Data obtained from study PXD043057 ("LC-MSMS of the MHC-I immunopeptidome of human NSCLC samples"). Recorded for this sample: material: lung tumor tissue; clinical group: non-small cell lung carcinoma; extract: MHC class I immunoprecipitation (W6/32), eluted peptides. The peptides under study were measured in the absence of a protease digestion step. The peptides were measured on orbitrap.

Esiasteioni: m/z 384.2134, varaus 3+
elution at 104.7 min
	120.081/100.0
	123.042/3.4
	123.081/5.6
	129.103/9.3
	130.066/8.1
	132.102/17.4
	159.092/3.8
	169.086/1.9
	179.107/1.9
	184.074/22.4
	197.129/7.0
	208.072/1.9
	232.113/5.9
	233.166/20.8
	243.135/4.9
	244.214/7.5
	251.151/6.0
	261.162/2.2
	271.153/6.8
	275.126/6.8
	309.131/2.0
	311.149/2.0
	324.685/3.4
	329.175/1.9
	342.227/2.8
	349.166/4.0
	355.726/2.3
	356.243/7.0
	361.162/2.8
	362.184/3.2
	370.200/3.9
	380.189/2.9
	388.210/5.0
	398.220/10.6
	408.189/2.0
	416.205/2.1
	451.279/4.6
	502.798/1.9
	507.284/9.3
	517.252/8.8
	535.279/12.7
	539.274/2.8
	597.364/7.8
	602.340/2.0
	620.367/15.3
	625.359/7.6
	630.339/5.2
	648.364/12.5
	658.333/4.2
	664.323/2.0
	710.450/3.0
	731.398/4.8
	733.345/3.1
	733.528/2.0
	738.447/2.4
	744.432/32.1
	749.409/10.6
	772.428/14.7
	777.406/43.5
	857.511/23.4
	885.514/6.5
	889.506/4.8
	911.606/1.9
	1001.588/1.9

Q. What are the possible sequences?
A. FLHHLEIEL
P(correct): 0.99

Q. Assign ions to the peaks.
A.
132.102: y1
261.162: b2
398.220: b3
535.279: b4
648.364: b5
324.685: b5++
777.406: b6
243.135: y2-H2O
233.166: a2
507.284: a4
620.367: a5
749.409: a6
251.151: internal LH
275.126: internal HH
388.210: internal LHH
517.252: internal HHLE
120.081: Imm-F